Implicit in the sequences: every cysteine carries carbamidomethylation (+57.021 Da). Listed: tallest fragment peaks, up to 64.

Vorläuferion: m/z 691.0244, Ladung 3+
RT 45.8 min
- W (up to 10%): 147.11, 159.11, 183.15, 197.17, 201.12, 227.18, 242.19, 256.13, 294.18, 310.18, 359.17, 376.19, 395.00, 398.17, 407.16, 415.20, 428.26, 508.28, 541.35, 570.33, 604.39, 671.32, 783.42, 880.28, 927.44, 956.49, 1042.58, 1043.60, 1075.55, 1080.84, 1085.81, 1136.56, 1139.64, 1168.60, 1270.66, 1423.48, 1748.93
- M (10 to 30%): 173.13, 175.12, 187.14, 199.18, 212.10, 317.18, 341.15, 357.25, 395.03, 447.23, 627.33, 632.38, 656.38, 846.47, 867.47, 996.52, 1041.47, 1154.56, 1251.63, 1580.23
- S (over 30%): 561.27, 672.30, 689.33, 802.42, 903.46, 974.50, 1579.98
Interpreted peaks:
y1	175.12
int. PN	212.10
b2	242.19
int. PNE	341.15
y3-NH3	359.17
y3	376.19
int. WLD	415.20
b3	428.26
y4	447.23
b4	541.35
y5	561.27
b5	656.38
y6-H2O	671.32
y6-NH3	672.30
y6	689.33
y7	802.42
b7	867.47
y8	903.46
y9-H2O	956.49
y9	974.50
b8	996.52
y10	1075.55
b10	1168.60
b11-H2O	1251.63
Top candidate: KIWLDPNETATIQNANSR
Estimated confidence: 0.99
Mods: none
Theoretical neutral mass: 2070.0494 Da
Mass error: +0.9 ppm
Bonds covered: 14 of 17
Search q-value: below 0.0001
Order not fixed by the main ion series: K1-I2, P6-N7, N16-S17

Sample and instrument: Species sampled: Schistosoma mansoni. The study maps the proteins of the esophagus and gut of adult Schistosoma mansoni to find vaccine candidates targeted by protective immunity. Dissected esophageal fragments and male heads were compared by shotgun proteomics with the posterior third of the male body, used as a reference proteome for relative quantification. The sample: material: esophageal fragment; time: adult, 45 days after mouse infection. The proteins underwent trypsin digestion.